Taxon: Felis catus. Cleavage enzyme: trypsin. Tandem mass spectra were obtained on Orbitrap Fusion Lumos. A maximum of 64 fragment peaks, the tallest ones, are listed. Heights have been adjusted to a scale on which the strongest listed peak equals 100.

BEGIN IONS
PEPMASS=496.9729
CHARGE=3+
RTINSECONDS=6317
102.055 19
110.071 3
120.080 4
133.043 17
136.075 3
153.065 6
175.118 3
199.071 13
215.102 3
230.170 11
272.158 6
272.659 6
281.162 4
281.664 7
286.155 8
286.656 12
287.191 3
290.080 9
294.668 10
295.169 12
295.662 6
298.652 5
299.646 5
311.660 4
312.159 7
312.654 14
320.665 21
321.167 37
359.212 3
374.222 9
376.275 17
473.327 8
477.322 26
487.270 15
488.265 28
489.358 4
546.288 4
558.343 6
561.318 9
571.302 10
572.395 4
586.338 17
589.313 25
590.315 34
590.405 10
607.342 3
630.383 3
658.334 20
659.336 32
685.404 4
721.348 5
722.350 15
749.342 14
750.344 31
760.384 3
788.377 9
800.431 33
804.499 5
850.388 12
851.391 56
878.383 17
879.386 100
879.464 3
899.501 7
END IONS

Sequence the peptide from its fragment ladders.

The precursor is at m/z 496.9729, its charge is 3+, and its neutral mass is 1487.897 Da.

Reading from the C-terminal end, the y series starts at water plus a proton (19.018):
y1 376.275: +357.257 = K(+229.16)
y2 477.322: +101.047 = T
y3 590.405: +113.083 = L/I
y5 804.499: +214.094 = a gap that could be D + V
From the final y ion to the full peptide (MH+): 684.41 = an unread stretch

b fragments, read from the N-terminus, starting with one proton (1.007):
b1 359.212: +358.205 = E with the terminal +229.16
b2 487.270: +128.058 = Q
b3 586.338: +99.068 = V
b4 685.404: +99.066 = V
b5 800.431: +115.027 = D
b6 899.501: +99.070 = V
From the last b ion to the whole peptide (MH+ - H2O): 571.39 = an unread stretch

[+229.1629]-EQVVDVLTK[+229.1629] is the matched peptide, and its calculated mass is 1487.896 Da. The mass differences alone cannot distinguish L from I.

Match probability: 99%
Labelled peaks: 376.275: y1 +K[+229.1629], 477.322: y2 +T, 590.405: y3 +L, 804.499: y5 +DV, 359.212: b1 +[+229.1629]-E, 487.270: b2 +Q, 586.338: b3 +V, 685.404: b4 +V, 800.431: b5 +D, 899.501: b6 +V, 572.395: y3-H2O, 287.191: y3-NH3^2+, 558.343: a3, 102.055: immonium E, 230.170: cleaved tag